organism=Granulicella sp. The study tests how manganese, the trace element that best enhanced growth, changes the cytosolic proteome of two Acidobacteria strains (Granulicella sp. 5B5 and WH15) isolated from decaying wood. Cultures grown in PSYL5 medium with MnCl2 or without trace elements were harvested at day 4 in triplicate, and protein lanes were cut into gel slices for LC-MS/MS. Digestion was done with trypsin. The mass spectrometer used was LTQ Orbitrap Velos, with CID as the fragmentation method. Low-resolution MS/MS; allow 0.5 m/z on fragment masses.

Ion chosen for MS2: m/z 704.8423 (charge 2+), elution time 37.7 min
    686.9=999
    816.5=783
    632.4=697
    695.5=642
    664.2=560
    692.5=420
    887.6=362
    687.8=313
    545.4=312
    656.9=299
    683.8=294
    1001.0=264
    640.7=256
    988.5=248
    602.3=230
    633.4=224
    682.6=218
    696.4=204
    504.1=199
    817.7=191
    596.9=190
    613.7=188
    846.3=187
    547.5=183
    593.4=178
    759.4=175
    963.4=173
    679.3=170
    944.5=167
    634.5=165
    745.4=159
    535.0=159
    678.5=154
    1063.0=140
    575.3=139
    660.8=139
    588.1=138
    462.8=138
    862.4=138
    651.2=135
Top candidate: DTGM(ox)TAAISVAAER - very strong
Mods: oxidation on M4
Theoretical neutral mass: 1407.6664 Da
Error: +2.6 ppm
Explained intensity: 50%
Precursor neutral mass: 1407.670 Da
Residues the ladder does not order: D1-T2, G3-M4, A11-R14
What each peak is:
816.5: y8
632.4: y6
695.5: parent-H2O^2+
664.2: b7
887.6: y9
545.4: y5
988.5: y10
633.4: y6 iso1
504.1: b5-H2O
817.7: y8 iso1
596.9: y12^2+
846.3: b9-H2O
593.4: b6
759.4: b8-H2O
963.4: b10
745.4: y7
575.3: b6-H2O